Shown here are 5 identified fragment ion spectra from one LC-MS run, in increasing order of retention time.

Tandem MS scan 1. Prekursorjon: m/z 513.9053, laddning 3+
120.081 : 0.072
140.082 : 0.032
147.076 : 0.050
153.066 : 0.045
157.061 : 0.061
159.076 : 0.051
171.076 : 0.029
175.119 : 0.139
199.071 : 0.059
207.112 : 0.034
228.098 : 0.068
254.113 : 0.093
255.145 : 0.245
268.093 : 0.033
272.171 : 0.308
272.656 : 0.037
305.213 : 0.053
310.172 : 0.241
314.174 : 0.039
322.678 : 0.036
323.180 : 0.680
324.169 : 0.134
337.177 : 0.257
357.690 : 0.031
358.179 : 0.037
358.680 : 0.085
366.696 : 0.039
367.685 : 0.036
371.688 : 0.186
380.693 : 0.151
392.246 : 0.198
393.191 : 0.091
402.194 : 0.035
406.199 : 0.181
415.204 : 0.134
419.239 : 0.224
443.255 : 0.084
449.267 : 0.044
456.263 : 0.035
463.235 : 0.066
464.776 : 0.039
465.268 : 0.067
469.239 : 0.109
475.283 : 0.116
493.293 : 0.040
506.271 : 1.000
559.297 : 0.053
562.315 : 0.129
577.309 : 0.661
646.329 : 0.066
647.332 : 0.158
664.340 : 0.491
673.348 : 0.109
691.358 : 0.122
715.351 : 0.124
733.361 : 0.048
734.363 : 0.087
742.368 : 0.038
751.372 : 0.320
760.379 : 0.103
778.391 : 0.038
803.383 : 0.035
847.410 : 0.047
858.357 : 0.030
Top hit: (+304.21)-STS(+79.97)ESSASFPR
Chance of being right: 95%
Also possible: n/a
Explained peaks:
120.081 : 0.072 <immonium F>
140.082 : 0.032 <none>
147.076 : 0.050 <none>
153.066 : 0.045 <none>
157.061 : 0.061 <none>
159.076 : 0.051 <int SA>
171.076 : 0.029 <none>
175.119 : 0.139 <y1>
199.071 : 0.059 <none>
207.112 : 0.034 <none>
228.098 : 0.068 <none>
254.113 : 0.093 <none>
255.145 : 0.245 <y2-17>
268.093 : 0.033 <none>
272.171 : 0.308 <y2>
272.656 : 0.037 <none>
305.213 : 0.053 <cleaved tag>
310.172 : 0.241 <none>
314.174 : 0.039 <none>
322.678 : 0.036 <none>
323.180 : 0.680 <none>
324.169 : 0.134 <none>
337.177 : 0.257 <none>
357.690 : 0.031 <none>
358.179 : 0.037 <none>
358.680 : 0.085 <none>
366.696 : 0.039 <none>
367.685 : 0.036 <none>
371.688 : 0.186 <none>
380.693 : 0.151 <none>
392.246 : 0.198 <b1>
393.191 : 0.091 <none>
402.194 : 0.035 <none>
406.199 : 0.181 <none>
415.204 : 0.134 <none>
419.239 : 0.224 <y3>
443.255 : 0.084 <none>
449.267 : 0.044 <none>
456.263 : 0.035 <none>
463.235 : 0.066 <none>
464.776 : 0.039 <none>
465.268 : 0.067 <none>
469.239 : 0.109 <none>
475.283 : 0.116 <b2-18>
493.293 : 0.040 <b2>
506.271 : 1.000 <y4>
559.297 : 0.053 <y5-18>
562.315 : 0.129 <b3-98>
577.309 : 0.661 <y5>
646.329 : 0.066 <y6-18>
647.332 : 0.158 <none>
664.340 : 0.491 <y6>
673.348 : 0.109 <none>
691.358 : 0.122 <b4-98>
715.351 : 0.124 <none>
733.361 : 0.048 <y7-18>
734.363 : 0.087 <none>
742.368 : 0.038 <none>
751.372 : 0.320 <y7>
760.379 : 0.103 <none>
778.391 : 0.038 <b5-98>
803.383 : 0.035 <none>
847.410 : 0.047 <none>
858.357 : 0.030 <b5-18>

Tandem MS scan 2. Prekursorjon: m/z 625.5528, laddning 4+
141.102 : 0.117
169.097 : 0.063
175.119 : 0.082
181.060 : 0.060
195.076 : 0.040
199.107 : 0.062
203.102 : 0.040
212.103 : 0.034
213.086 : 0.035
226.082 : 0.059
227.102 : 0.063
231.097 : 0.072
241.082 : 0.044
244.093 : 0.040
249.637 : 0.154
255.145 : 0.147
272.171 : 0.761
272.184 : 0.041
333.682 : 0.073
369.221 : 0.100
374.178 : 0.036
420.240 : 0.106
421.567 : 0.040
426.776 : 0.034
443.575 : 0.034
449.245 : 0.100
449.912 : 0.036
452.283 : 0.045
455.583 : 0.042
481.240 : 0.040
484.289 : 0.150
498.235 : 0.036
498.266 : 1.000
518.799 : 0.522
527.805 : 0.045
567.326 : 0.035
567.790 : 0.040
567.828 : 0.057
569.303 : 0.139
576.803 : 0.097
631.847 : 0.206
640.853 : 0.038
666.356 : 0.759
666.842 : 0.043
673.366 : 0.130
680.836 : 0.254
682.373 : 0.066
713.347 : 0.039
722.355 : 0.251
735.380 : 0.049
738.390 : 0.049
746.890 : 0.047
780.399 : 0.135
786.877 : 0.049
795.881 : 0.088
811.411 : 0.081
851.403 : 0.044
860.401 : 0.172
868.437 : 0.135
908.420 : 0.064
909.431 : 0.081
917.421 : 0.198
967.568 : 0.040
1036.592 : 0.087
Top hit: (+304.21)-DK(+304.21)DS(+79.97)PETEENPAPEPR
Chance of being right: 99%
Also possible: n/a
Explained peaks:
141.102 : 0.117 <int PA-28>
169.097 : 0.063 <int PA>
175.119 : 0.082 <y1>
181.060 : 0.060 <none>
195.076 : 0.040 <none>
199.107 : 0.062 <int PE-28>
203.102 : 0.040 <int ET-28>
212.103 : 0.034 <int NP>
213.086 : 0.035 <int ET-18>
226.082 : 0.059 <int EN-18>
227.102 : 0.063 <int PE>
231.097 : 0.072 <int ET>
241.082 : 0.044 <none>
244.093 : 0.040 <int EN>
249.637 : 0.154 <y4^2+>
255.145 : 0.147 <y2-17>
272.171 : 0.761 <y2>
272.184 : 0.041 <none>
333.682 : 0.073 <y6^2+>
369.221 : 0.100 <none>
374.178 : 0.036 <none>
420.240 : 0.106 <b1>
421.567 : 0.040 <none>
426.776 : 0.034 <b2^2+>
443.575 : 0.034 <none>
449.245 : 0.100 <none>
449.912 : 0.036 <none>
452.283 : 0.045 <none>
455.583 : 0.042 <none>
481.240 : 0.040 <y4-17>
484.289 : 0.150 <b3^2+>
498.235 : 0.036 <none>
498.266 : 1.000 <y4>
518.799 : 0.522 <b4-98^2+>
527.805 : 0.045 <none>
567.326 : 0.035 <b5-98^2+>
567.790 : 0.040 <b4^2+>
567.828 : 0.057 <none>
569.303 : 0.139 <y5>
576.803 : 0.097 <none>
631.847 : 0.206 <b6-98^2+>
640.853 : 0.038 <none>
666.356 : 0.759 <y6>
666.842 : 0.043 <none>
673.366 : 0.130 <none>
680.836 : 0.254 <b6^2+>
682.373 : 0.066 <b7-98^2+>
713.347 : 0.039 <none>
722.355 : 0.251 <b7-18^2+>
735.380 : 0.049 <none>
738.390 : 0.049 <none>
746.890 : 0.047 <b8-98^2+>
780.399 : 0.135 <y7>
786.877 : 0.049 <b8-18^2+>
795.881 : 0.088 <b8^2+>
811.411 : 0.081 <b9-98^2+>
851.403 : 0.044 <b9-18^2+>
860.401 : 0.172 <b9^2+>
868.437 : 0.135 <b10-98^2+>
908.420 : 0.064 <b10-18^2+>
909.431 : 0.081 <none>
917.421 : 0.198 <b10^2+>
967.568 : 0.040 <b3>
1036.592 : 0.087 <b4-98>

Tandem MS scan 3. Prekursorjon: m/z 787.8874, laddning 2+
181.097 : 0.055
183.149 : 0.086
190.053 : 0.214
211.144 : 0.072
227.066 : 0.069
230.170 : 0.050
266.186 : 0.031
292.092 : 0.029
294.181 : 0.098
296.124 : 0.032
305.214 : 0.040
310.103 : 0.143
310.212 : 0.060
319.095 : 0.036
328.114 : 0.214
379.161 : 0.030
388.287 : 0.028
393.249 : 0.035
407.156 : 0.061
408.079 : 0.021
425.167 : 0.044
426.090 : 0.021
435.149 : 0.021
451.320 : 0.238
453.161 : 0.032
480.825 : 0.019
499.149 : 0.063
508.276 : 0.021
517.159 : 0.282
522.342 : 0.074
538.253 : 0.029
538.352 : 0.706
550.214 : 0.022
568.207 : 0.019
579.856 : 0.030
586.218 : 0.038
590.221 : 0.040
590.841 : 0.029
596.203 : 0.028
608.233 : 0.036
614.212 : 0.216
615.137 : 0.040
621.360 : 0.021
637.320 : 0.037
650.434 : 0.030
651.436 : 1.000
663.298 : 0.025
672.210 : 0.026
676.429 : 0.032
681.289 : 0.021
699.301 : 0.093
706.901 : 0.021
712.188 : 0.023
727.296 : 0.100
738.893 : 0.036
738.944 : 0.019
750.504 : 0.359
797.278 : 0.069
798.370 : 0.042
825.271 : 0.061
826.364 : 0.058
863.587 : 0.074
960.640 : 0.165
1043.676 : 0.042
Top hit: (+42.01)-M(+15.99)EDT(+79.97)PLVISK(+304.21)
Chance of being right: 99%
Also possible: n/a
Explained peaks:
181.097 : 0.055 <none>
183.149 : 0.086 <int PL-28>
190.053 : 0.214 <b1>
211.144 : 0.072 <int PL>
227.066 : 0.069 <none>
230.170 : 0.050 <none>
266.186 : 0.031 <none>
292.092 : 0.029 <none>
294.181 : 0.098 <none>
296.124 : 0.032 <none>
305.214 : 0.040 <cleaved tag>
310.103 : 0.143 <none>
310.212 : 0.060 <int PLV>
319.095 : 0.036 <b2>
328.114 : 0.214 <none>
379.161 : 0.030 <none>
388.287 : 0.028 <none>
393.249 : 0.035 <none>
407.156 : 0.061 <none>
408.079 : 0.021 <int EDT(+79.97)-18>
425.167 : 0.044 <none>
426.090 : 0.021 <int EDT(+79.97)>
435.149 : 0.021 <none>
451.320 : 0.238 <y1>
453.161 : 0.032 <none>
480.825 : 0.019 <y6^2+>
499.149 : 0.063 <none>
508.276 : 0.021 <none>
517.159 : 0.282 <b4-98>
522.342 : 0.074 <y7-98^2+>
538.253 : 0.029 <none>
538.352 : 0.706 <y2>
550.214 : 0.022 <none>
568.207 : 0.019 <none>
579.856 : 0.030 <y8-98^2+>
586.218 : 0.038 <none>
590.221 : 0.040 <none>
590.841 : 0.029 <none>
596.203 : 0.028 <none>
608.233 : 0.036 <none>
614.212 : 0.216 <b5-98>
615.137 : 0.040 <b4>
621.360 : 0.021 <none>
637.320 : 0.037 <none>
650.434 : 0.030 <none>
651.436 : 1.000 <y3>
663.298 : 0.025 <none>
672.210 : 0.026 <none>
676.429 : 0.032 <none>
681.289 : 0.021 <none>
699.301 : 0.093 <none>
706.901 : 0.021 <none>
712.188 : 0.023 <b5>
727.296 : 0.100 <b6-98>
738.893 : 0.036 <parent-98^2+>
738.944 : 0.019 <none>
750.504 : 0.359 <y4>
797.278 : 0.069 <a6>
798.370 : 0.042 <none>
825.271 : 0.061 <b6>
826.364 : 0.058 <b7-98>
863.587 : 0.074 <y5>
960.640 : 0.165 <y6>
1043.676 : 0.042 <y7-98>

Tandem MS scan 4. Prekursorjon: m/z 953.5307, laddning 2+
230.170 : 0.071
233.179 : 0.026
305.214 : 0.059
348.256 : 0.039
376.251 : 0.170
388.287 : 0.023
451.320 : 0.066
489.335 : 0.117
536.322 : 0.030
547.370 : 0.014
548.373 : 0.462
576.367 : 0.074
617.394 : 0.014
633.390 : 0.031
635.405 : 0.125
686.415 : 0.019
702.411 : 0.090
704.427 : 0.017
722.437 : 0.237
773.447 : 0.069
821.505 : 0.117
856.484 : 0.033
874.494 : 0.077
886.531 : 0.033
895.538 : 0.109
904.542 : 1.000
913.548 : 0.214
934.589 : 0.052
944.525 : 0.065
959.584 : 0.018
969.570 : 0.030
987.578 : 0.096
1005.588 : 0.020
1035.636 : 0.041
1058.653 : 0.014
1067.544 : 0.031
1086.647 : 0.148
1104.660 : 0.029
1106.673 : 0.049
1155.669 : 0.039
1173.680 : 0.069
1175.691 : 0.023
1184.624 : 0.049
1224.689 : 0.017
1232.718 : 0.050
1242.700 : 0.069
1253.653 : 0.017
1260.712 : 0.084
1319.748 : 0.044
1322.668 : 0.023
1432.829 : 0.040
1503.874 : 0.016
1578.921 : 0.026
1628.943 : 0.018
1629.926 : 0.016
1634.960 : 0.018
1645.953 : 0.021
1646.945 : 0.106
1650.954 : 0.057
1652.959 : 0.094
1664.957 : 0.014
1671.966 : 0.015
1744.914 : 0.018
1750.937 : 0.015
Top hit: (+304.21)-ALSGS(+79.97)ATLVSSPK(+304.21)
Chance of being right: 99%
Also possible: n/a
Explained peaks:
230.170 : 0.071 <none>
233.179 : 0.026 <none>
305.214 : 0.059 <cleaved tag>
348.256 : 0.039 <a1>
376.251 : 0.170 <b1>
388.287 : 0.023 <none>
451.320 : 0.066 <y1>
489.335 : 0.117 <b2>
536.322 : 0.030 <none>
547.370 : 0.014 <none>
548.373 : 0.462 <y2>
576.367 : 0.074 <b3>
617.394 : 0.014 <y3-18>
633.390 : 0.031 <b4>
635.405 : 0.125 <y3>
686.415 : 0.019 <none>
702.411 : 0.090 <b5-98>
704.427 : 0.017 <y4-18>
722.437 : 0.237 <y4>
773.447 : 0.069 <b6-98>
821.505 : 0.117 <y5>
856.484 : 0.033 <none>
874.494 : 0.077 <b7-98>
886.531 : 0.033 <none>
895.538 : 0.109 <none>
904.542 : 1.000 <parent-98^2+>
913.548 : 0.214 <none>
934.589 : 0.052 <y6>
944.525 : 0.065 <parent-18^2+>
959.584 : 0.018 <none>
969.570 : 0.030 <none>
987.578 : 0.096 <b8-98>
1005.588 : 0.020 <none>
1035.636 : 0.041 <y7>
1058.653 : 0.014 <none>
1067.544 : 0.031 <b8-18>
1086.647 : 0.148 <b9-98>
1104.660 : 0.029 <none>
1106.673 : 0.049 <y8>
1155.669 : 0.039 <none>
1173.680 : 0.069 <b10-98>
1175.691 : 0.023 <y9-98>
1184.624 : 0.049 <b9>
1224.689 : 0.017 <none>
1232.718 : 0.050 <y10-98>
1242.700 : 0.069 <none>
1253.653 : 0.017 <b10-18>
1260.712 : 0.084 <b11-98>
1319.748 : 0.044 <y11-98>
1322.668 : 0.023 <none>
1432.829 : 0.040 <y12-98>
1503.874 : 0.016 <none>
1578.921 : 0.026 <none>
1628.943 : 0.018 <none>
1629.926 : 0.016 <none>
1634.960 : 0.018 <none>
1645.953 : 0.021 <none>
1646.945 : 0.106 <none>
1650.954 : 0.057 <none>
1652.959 : 0.094 <none>
1664.957 : 0.014 <none>
1671.966 : 0.015 <none>
1744.914 : 0.018 <none>
1750.937 : 0.015 <none>

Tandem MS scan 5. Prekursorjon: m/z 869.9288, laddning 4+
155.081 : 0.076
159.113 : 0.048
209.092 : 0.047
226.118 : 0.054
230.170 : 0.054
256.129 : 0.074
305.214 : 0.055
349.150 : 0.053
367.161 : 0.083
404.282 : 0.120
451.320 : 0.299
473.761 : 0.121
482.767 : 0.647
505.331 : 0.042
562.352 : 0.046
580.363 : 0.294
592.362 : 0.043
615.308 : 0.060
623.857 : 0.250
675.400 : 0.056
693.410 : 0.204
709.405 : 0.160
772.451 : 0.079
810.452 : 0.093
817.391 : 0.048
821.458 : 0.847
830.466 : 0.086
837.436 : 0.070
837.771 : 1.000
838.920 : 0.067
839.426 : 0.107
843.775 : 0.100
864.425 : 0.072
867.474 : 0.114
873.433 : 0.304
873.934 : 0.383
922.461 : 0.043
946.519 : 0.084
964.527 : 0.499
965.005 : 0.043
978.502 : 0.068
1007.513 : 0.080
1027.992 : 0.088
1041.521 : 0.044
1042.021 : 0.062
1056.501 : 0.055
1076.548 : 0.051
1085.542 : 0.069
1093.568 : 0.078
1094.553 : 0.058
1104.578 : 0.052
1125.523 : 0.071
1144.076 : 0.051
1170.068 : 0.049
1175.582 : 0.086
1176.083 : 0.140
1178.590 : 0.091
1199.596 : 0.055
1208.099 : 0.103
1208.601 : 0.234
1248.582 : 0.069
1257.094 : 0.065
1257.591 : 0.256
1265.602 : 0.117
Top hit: (+304.21)-VTSTPQADSEREAS(+79.97)PLGSSVEPGTEEK(+304.21)
Chance of being right: 95%
Also possible: n/a
Explained peaks:
155.081 : 0.076 <int PG>
159.113 : 0.048 <none>
209.092 : 0.047 <none>
226.118 : 0.054 <int PQ>
230.170 : 0.054 <none>
256.129 : 0.074 <int PGT>
305.214 : 0.055 <cleaved tag>
349.150 : 0.053 <none>
367.161 : 0.083 <none>
404.282 : 0.120 <b1>
451.320 : 0.299 <y1>
473.761 : 0.121 <y6-18^2+>
482.767 : 0.647 <y6^2+>
505.331 : 0.042 <b2>
562.352 : 0.046 <y2-18>
580.363 : 0.294 <y2>
592.362 : 0.043 <b3>
615.308 : 0.060 <none>
623.857 : 0.250 <none>
675.400 : 0.056 <b4-18>
693.410 : 0.204 <b4>
709.405 : 0.160 <y3>
772.451 : 0.079 <b5-18>
810.452 : 0.093 <y4>
817.391 : 0.048 <none>
821.458 : 0.847 <none>
830.466 : 0.086 <none>
837.436 : 0.070 <none>
837.771 : 1.000 <none>
838.920 : 0.067 <b13^2+>
839.426 : 0.107 <b13^2+ M+1>
843.775 : 0.100 <none>
864.425 : 0.072 <none>
867.474 : 0.114 <y5>
873.433 : 0.304 <b14-98^2+>
873.934 : 0.383 <b14-98^2+ M+1>
922.461 : 0.043 <none>
946.519 : 0.084 <y6-18>
964.527 : 0.499 <y6>
965.005 : 0.043 <none>
978.502 : 0.068 <b16-98^2+>
1007.513 : 0.080 <none>
1027.992 : 0.088 <none>
1041.521 : 0.044 <none>
1042.021 : 0.062 <none>
1056.501 : 0.055 <none>
1076.548 : 0.051 <y7-17>
1085.542 : 0.069 <none>
1093.568 : 0.078 <y7>
1094.553 : 0.058 <y18-98^2+>
1104.578 : 0.052 <b8>
1125.523 : 0.071 <none>
1144.076 : 0.051 <none>
1170.068 : 0.049 <none>
1175.582 : 0.086 <none>
1176.083 : 0.140 <none>
1178.590 : 0.091 <none>
1199.596 : 0.055 <none>
1208.099 : 0.103 <b21-98^2+>
1208.601 : 0.234 <b21-98^2+ M+1>
1248.582 : 0.069 <b21-17^2+>
1257.094 : 0.065 <b21^2+>
1257.591 : 0.256 <none>
1265.602 : 0.117 <none>

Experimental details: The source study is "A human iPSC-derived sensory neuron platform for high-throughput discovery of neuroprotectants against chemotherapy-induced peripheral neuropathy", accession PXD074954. The sample is from Homo sapiens. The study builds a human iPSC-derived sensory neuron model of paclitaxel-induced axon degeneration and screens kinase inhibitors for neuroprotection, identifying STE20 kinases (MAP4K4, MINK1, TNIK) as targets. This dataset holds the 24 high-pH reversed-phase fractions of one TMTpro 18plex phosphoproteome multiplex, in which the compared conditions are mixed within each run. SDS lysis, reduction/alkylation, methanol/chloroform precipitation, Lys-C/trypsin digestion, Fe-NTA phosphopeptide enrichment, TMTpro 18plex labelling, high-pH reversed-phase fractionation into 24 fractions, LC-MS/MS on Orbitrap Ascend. Experimental condition: run type: fraction series; extract: Fe-NTA phosphopeptide enrichment; fraction: 9. Digestion was done with trypsin. Spectra were recorded on Orbitrap Ascend using HCD fragmentation.